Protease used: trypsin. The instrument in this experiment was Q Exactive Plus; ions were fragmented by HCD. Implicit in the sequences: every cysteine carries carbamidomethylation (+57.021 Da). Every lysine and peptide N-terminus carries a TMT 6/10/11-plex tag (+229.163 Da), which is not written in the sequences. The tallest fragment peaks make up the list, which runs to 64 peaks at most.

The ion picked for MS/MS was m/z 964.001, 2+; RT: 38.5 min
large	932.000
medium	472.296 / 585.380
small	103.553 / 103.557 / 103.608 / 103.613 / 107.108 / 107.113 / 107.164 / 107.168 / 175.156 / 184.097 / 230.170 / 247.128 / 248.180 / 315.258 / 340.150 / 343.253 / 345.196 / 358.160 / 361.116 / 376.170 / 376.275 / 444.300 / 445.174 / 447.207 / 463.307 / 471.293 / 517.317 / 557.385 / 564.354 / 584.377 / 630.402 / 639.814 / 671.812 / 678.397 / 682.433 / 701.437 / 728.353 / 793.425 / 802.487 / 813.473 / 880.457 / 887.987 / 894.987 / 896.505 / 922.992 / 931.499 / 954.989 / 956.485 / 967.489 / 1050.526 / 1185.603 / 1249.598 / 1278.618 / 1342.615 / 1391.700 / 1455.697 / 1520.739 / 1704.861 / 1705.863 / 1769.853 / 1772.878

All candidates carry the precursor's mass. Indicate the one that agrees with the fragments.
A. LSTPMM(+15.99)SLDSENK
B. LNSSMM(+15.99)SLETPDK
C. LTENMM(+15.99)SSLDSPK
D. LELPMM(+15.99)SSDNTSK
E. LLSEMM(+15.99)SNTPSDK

D. Matching b and y ions: 2 for A, 2 for B, 3 for C, 17 for D and 2 for E.

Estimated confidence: 0.95
Assigned peaks: 376.275 (y1), 463.307 (y2), 564.354 (y3), 678.397 (y4), 793.425 (y5), 880.457 (y6), 967.489 (y7), 1342.615 (y10), 671.812 (y10 2+), 1455.697 (y11), 728.353 (y11 2+), 343.253 (b1), 472.296 (b2), 585.380 (b3), 682.433 (b4), 813.473 (b5), 1249.598 (b9), 1050.526 (y8-CH4SO), 1278.618 (y10-CH4SO), 639.814 (y10-CH4SO 2+), 1391.700 (y11-CH4SO), 1520.739 (y12-CH4SO), 896.505 (b6-CH4SO), 1185.603 (b9-CH4SO), 315.258 (a1), 444.300 (a2), 557.385 (a3), 932.000 (precursor-CH4SO 2+), 954.989 (precursor-H2O 2+), 230.170 (tag ion)